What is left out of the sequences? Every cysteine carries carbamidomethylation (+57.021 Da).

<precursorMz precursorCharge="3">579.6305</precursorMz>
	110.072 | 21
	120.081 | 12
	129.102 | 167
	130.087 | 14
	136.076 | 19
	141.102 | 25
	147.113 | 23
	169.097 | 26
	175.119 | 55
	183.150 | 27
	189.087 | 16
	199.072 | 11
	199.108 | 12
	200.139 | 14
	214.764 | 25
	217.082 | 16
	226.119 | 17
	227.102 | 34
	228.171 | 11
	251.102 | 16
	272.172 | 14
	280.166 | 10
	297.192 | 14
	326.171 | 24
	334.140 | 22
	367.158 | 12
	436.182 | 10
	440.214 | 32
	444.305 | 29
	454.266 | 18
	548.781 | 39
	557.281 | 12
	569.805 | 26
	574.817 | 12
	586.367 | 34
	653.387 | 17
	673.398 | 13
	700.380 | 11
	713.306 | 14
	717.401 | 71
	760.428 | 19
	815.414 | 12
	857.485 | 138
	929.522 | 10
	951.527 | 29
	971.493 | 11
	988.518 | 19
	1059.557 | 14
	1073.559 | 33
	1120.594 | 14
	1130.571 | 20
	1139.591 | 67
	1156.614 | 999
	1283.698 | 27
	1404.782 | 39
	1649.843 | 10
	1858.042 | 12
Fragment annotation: {"y1+ +R": 175.12, "y5+": 586.37, "y6+ +S": 673.40, "y7+ +S": 760.43, "y8+ +P": 857.49, "y10+ +SE": 1073.56, "y12+ +PI": 1283.70, "y16+": 1649.84, "b2+ +SE": 217.08, "b2-H2O+": 199.07, "b4-H2O+": 367.16, "b5-H2O+": 436.18, "a2+": 189.09}
Suggested sequence: SEPAS[-18.0106]PISEPSSPSKVR
Certainty: more likely than not, 65%
Other possibilities: S[-18.0106]EPASPISEPSSPSKVR - less likely, 15%
These differ only in where the modification sits.
Precursor neutral mass: 1735.870 Da

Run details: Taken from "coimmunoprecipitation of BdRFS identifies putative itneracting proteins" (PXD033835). The sample originates from Brachypodium distachyon. Experimental condition: material: leaf; health: healthy; extract: co-immunoprecipitation eluate, in-gel trypsin digest. Enzyme: trypsin. The instrument in this experiment was Q Exactive HF. The software merged each recognised isotope cluster into one peak at charge 1.